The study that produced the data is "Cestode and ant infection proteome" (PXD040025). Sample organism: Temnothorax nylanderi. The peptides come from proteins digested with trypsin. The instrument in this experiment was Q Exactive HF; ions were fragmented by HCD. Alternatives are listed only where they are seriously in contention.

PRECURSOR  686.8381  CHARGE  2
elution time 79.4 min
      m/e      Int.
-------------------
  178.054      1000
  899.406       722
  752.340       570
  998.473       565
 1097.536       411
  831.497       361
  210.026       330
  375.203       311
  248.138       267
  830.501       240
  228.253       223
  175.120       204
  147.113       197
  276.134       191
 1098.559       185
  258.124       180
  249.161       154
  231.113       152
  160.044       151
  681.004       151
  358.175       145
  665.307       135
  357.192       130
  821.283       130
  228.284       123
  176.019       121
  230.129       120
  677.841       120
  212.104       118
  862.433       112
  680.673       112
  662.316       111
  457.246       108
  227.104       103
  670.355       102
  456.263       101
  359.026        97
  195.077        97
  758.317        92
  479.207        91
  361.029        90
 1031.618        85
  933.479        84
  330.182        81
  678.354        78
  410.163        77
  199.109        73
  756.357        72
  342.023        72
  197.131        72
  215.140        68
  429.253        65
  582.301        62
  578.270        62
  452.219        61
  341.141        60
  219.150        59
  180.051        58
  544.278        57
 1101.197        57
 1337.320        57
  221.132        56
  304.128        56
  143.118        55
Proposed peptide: QFVVFSSVSC[+57.0215]GR (0.99)
Mods: carbamidomethylation on C10 | Precursor error: +0.8 ppm | Bonds covered: 8 of 11 | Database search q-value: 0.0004
Peak identities: 899.406 y8, 752.340 y7, 998.473 y9, 1097.536 y10, 375.203 b3, 248.138 a2, 175.120 y1, 276.134 b2, 258.124 b2-18, 358.175 b3-17, 665.307 y6, 357.192 b3-18, 677.841 parent-18^2, 457.246 b4-17, 456.263 b4-18, 479.207 y4, 578.270 y5